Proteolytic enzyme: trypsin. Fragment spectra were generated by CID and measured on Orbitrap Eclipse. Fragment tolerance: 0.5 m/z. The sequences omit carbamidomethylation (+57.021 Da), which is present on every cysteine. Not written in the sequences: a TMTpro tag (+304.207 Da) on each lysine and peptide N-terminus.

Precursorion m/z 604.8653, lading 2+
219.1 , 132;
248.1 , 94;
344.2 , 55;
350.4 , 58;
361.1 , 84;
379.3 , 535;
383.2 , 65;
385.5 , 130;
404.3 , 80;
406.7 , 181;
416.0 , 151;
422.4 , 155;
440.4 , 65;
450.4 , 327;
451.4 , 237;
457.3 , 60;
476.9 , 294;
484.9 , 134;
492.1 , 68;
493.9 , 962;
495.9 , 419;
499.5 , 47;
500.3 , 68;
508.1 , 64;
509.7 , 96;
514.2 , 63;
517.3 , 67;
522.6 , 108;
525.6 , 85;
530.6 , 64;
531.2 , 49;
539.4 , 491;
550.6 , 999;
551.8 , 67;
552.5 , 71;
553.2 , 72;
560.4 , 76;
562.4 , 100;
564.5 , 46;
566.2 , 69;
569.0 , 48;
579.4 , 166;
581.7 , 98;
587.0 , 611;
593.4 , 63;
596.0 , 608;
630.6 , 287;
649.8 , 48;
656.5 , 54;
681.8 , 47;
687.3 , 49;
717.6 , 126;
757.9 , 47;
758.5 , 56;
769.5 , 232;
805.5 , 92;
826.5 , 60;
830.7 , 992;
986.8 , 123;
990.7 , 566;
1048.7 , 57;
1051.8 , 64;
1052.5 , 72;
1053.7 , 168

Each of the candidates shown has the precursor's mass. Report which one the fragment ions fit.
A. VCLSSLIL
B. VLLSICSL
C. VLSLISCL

B. Ion matches (b and y): 3 for A, 11 for B and 7 for C.

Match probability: 99%
Annotated peaks: 219.1 is y2, 379.3 is y3, 579.4 is y5, 805.5 is y7, 404.3 is b1, 630.6 is b3, 717.6 is b4, 830.7 is b5, 990.7 is b6, 499.5 is b2-18, 596.0 is p-18^2